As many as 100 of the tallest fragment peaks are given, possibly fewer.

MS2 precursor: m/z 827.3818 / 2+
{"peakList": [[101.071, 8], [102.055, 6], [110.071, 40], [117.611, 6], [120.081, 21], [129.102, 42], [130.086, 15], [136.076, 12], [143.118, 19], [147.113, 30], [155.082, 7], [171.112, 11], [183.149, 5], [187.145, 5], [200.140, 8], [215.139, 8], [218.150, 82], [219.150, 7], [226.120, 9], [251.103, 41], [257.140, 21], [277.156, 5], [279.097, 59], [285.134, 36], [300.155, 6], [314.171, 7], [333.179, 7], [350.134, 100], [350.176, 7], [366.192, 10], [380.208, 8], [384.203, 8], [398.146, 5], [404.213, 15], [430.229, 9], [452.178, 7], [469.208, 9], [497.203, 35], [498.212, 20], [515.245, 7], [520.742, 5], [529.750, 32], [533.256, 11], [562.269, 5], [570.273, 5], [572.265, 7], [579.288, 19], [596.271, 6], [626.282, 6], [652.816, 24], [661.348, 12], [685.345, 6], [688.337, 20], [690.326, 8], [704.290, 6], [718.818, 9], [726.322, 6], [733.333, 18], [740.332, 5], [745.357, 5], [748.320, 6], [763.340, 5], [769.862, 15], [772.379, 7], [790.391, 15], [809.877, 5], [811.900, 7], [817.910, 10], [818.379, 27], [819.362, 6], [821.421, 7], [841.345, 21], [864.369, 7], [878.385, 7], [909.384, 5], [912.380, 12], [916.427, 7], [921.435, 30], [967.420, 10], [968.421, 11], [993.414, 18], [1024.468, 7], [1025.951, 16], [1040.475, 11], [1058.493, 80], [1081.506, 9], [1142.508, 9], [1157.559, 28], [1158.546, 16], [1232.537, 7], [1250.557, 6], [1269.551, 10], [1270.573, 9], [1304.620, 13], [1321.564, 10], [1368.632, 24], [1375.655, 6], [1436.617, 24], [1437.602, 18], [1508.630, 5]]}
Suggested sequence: DYAFVHMEKEADAK (prob. 99%)
Modifications: none; Elemental formula: C73H108N18O24S; Share of listed intensity explained: 66%; Backbone bonds with an ion: 13 of 13; Protein's organism: Homo sapiens; Neutral mass: 1652.749 Da; Stretches of unproven order: none
Peak identities: 102.055 = imm. E; 110.071 = imm. H; 120.081 = imm. F; 129.102 = y1-H2O; 130.086 = y1-NH3; 136.076 = imm. Y; 147.113 = y1; 200.140 = y2-H2O; 218.150 = y2; 219.150 = y2 13C; 251.103 = a2; 279.097 = b2; 333.179 = y3; 350.134 = b3; 384.203 = int(FVH); 398.146 = int(HME); 404.213 = y4; 469.208 = a4; 497.203 = b4; 515.245 = y5-H2O; 520.742 = y9-H2O²⁺; 529.750 = y9²⁺; 533.256 = y5; 570.273 = y10-H2O²⁺; 579.288 = y10²⁺; 596.271 = b5; 652.816 = y11²⁺; 661.348 = y6; 688.337 = y12²⁺; 718.818 = b12²⁺; 733.333 = b6; 769.862 = y13²⁺; 772.379 = y7-H2O; 790.391 = y7; 818.379 = parent-H2O²⁺; 864.369 = b7; 921.435 = y8; 993.414 = b8; 1040.475 = y9-H2O; 1058.493 = y9; 1157.559 = y10; 1232.537 = b10-H2O; 1250.557 = b10; 1304.620 = y11; 1375.655 = y12; 1436.617 = b12

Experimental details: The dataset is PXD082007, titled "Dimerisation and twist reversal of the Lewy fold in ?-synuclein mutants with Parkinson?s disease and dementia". Source organism: Homo sapiens. Conditions of this sample: material: brain; extract: sarkosyl-insoluble fraction; method: label-free LC-MS/MS, Q Exactive Plus. Protease used: trypsin. Fragmentation type: HCD.